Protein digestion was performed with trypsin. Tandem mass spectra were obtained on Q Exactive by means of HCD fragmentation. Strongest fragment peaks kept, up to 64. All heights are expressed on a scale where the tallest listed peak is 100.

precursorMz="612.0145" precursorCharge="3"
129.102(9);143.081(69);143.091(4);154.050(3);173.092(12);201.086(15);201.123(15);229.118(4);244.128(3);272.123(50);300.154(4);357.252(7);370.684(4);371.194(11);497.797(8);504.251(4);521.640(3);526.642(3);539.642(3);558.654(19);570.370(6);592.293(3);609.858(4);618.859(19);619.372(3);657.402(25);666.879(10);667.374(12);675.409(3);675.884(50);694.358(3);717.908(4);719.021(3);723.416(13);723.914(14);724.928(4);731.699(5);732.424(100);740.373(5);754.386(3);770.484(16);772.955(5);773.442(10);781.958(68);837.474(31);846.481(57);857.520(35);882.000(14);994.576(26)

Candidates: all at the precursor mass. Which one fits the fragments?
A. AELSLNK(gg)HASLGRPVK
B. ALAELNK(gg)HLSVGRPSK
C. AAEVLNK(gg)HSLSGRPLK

C fits best. Tally of matched b and y ions: 2 for A, 1 for B and 16 for C.

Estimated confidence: 99%
Annotated peaks: 129.102 [y1-H2O+], 143.081 [b2+], 173.092 [internal AE-CO], 201.086 [internal AE], 201.123 [internal SL], 229.118 [internal EV], 244.128 [a3+], 272.123 [b3+], 300.154 [internal AEV], 357.252 [y3+], 371.194 [b4+], 497.797 [y9++], 521.640 [y13+++], 570.370 [y5+], 609.858 [y10-H2O++], 618.859 [y10++], 657.402 [y6+], 666.879 [y11-H2O++], 667.374 [y11-NH3++], 675.884 [y11++], 723.416 [y12-H2O++], 723.914 [y12-NH3++], 732.424 [y12++], 770.484 [y7+], 772.955 [y13-H2O++], 773.442 [y13-NH3++], 781.958 [y13++], 837.474 [y14-H2O++], 846.481 [y14++], 857.520 [y8+], 882.000 [y15++], 994.576 [y9+]